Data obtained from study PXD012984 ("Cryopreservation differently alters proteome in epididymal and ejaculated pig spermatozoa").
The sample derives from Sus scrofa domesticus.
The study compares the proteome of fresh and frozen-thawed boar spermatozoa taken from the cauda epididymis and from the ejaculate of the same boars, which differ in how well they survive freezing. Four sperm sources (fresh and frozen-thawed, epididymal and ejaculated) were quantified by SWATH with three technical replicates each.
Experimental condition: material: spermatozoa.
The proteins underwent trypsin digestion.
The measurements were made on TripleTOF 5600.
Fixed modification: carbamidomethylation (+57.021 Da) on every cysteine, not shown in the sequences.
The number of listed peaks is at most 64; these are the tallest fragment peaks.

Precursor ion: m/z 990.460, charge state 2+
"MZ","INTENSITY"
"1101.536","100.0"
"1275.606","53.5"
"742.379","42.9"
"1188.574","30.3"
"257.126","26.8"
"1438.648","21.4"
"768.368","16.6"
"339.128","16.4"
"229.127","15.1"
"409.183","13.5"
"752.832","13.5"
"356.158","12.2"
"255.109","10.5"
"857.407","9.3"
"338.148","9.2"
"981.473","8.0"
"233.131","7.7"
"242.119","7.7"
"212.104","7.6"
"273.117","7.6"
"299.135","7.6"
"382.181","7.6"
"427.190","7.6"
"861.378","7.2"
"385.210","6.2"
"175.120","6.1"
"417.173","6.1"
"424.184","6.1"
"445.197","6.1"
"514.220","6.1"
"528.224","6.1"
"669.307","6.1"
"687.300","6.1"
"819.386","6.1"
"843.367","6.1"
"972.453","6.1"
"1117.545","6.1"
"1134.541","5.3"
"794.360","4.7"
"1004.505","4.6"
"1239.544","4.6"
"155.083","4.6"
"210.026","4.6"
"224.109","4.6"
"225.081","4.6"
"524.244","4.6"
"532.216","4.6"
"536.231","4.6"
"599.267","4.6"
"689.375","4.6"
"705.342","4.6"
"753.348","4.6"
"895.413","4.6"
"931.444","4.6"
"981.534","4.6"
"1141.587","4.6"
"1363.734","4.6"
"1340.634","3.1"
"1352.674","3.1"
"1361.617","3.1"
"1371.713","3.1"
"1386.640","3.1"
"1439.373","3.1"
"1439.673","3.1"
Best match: AGGASTPYSSPFDSGYIFR
Estimated confidence: confident
Modified residues: none | Cleavages seen: 9 of 18 | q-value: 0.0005 | Source protein: DnaJ heat shock protein family (Hsp40) member B8 (DNAJB8, A0A4X1TY98) | Taxon: Sus scrofa | Observed mass: 1978.905 Da | Order taken from the database: A1-A4, S5-T6, P11-F12, S14-F18
Labelled peaks:
* 175.120 = y1
* 742.379 = y6
* 857.407 = y7
* 1101.536 = y9
* 1188.574 = y10
* 1275.606 = y11
* 1438.648 = y12
* 768.368 = y13 2+
* 257.126 = b4
* 445.197 = b6
* 427.190 = b6-H2O
* 524.244 = b7-H2O
* 687.300 = b8-H2O
* 861.378 = b10-H2O
* 981.473 = p-H2O 2+
* 273.117 = internal GGAS